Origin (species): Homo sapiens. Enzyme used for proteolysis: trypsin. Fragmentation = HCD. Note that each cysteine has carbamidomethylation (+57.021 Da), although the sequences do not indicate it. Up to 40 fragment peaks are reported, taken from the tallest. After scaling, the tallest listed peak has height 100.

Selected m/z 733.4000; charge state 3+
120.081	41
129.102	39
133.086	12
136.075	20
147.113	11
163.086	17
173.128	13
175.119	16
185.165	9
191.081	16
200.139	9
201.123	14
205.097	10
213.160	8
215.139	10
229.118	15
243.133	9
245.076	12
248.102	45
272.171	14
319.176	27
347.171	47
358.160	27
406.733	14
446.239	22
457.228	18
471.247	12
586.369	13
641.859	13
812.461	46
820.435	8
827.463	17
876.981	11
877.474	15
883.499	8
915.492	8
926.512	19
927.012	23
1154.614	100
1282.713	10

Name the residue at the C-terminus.
R, that is, arginine.

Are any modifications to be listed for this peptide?
Yes, the peptide has carbamylation on the N-terminus.

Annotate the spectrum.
{"175.119": "y(1) +R", "586.369": "y(5)", "812.461": "y(7) +PE", "406.733": "y(7)++", "883.499": "y(8) +A", "1154.614": "y(11) +PSS", "1282.713": "y(12) +K", "641.859": "y(12)++", "820.435": "y(15)++ +DEI", "876.981": "y(16)++ +L", "926.512": "y(17)++ +V", "191.081": "b(1) +[+43.0058]-F", "248.102": "b(2) +G", "347.171": "b(3) +V", "446.239": "b(4) +V", "163.086": "a(1)", "319.176": "a(3)", "185.165": "VL-CO internal", "201.123": "LD-CO internal", "213.160": "VL internal", "215.139": "EI-CO internal", "229.118": "LD internal", "243.133": "EI internal", "245.076": "DE internal", "358.160": "LDE internal", "457.228": "VLDE internal", "471.247": "LDEI internal", "120.081": "F immonium", "927.012": "y(17)++ iso1"}

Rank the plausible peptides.
[+43.0058]-FGVVLDEIKPSSAPELQAVR
Confidence: 90%
Close rivals: nothing close

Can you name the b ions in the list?
b1, b2, b3 and b4.